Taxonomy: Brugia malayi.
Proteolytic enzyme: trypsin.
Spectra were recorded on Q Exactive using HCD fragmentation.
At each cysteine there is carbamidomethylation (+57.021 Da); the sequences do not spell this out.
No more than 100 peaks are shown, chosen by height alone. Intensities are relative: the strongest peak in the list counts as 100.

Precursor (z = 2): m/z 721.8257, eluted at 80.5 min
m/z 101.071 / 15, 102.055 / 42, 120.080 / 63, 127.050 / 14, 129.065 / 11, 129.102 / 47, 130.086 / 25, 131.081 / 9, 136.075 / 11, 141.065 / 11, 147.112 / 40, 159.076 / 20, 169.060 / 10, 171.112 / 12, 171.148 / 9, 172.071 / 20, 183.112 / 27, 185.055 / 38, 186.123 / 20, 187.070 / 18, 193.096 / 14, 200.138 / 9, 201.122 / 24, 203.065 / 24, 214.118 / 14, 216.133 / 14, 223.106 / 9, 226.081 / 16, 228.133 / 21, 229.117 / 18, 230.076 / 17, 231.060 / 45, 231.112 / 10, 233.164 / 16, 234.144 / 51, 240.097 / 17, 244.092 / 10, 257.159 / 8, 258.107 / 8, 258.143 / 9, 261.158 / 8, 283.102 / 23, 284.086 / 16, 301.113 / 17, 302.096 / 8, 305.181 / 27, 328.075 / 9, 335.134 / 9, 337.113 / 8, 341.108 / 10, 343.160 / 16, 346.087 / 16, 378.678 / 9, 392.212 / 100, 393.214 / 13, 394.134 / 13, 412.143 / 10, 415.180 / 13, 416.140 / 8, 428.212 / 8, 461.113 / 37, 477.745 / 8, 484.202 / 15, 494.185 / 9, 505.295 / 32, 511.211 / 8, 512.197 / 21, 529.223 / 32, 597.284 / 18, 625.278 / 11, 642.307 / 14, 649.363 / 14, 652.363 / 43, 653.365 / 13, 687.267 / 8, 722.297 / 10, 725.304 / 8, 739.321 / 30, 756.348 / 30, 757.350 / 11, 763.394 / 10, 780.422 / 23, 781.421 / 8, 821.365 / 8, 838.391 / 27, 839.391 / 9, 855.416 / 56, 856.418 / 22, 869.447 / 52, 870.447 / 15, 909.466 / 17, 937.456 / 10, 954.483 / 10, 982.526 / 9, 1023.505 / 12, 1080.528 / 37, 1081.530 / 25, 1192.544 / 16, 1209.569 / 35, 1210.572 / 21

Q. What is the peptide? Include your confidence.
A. DDDDIGYNFLQK (confidence 99%)

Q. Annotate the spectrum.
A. imm. Q (101.071); imm. F (120.080); y1-H2O (129.102); y1-NH3 (130.086); imm. Y (136.075); y1 (147.112); a2 (203.065); b2 (231.060); y2-H2O (257.159); y2-NH3 (258.143); b3-H2O (328.075); int(GYN) (335.134); b3 (346.087); b4 (461.113); y5 (649.363); y7 (869.447); y7 13C (870.447); y8 (982.526); y9-NH3 (1080.528); y9-NH3 13C (1081.530)
Another precursor seems to contribute: LGEDNINVVEGNEQFISASK [z=3] - b2 (171.112); y2 (234.144); y3 (305.181); y4 (392.212); b4 (415.180); y5 (505.295); b5 (529.223); b6 (642.307); y6 (652.363); b7 (756.348); y7 (780.422); b8 (855.416); y8 (909.466); b9 (954.483); y9 (1023.505); y11 (1209.569)